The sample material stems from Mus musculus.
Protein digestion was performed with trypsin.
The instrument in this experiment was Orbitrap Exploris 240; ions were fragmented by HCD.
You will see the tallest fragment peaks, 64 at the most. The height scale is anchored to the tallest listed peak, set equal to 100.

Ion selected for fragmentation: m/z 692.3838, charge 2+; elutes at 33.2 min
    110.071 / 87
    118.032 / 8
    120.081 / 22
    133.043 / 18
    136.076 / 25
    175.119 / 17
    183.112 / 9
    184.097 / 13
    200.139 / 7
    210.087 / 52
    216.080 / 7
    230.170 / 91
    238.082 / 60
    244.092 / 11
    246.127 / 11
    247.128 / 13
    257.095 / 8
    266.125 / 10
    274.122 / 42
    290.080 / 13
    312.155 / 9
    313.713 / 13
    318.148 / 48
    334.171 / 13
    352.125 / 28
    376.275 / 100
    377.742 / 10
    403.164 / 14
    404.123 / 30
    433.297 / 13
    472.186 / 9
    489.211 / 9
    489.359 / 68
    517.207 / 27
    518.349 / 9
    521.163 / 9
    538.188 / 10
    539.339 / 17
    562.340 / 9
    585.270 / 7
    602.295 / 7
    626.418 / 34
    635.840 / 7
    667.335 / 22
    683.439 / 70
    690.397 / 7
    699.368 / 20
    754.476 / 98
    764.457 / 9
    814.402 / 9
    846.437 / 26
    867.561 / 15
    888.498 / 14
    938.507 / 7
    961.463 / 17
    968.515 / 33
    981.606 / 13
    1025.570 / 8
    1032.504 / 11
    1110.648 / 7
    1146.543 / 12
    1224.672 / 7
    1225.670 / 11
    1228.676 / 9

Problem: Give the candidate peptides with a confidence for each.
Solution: LC[Carbamidomethyl]ENIAGHLK[TMT6plex]
Estimated confidence: secure, 99%

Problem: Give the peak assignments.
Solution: 376.275: y1, 489.359: y2, 626.418: y3, 683.439: y4, 754.476: y5, 377.742: y5++, 867.561: y6, 981.606: y7, 1110.648: y8, 635.840: y9++, 274.122: b2, 403.164: b3, 517.207: b4, 246.127: a2, 489.211: a4, 244.092: EN internal, 266.125: AGH internal, 290.080: C[Carbamidomethyl]E internal, 404.123: C[Carbamidomethyl]EN internal, 110.071: imm(H), 133.043: imm(C(cam)), 230.170: cleaved tag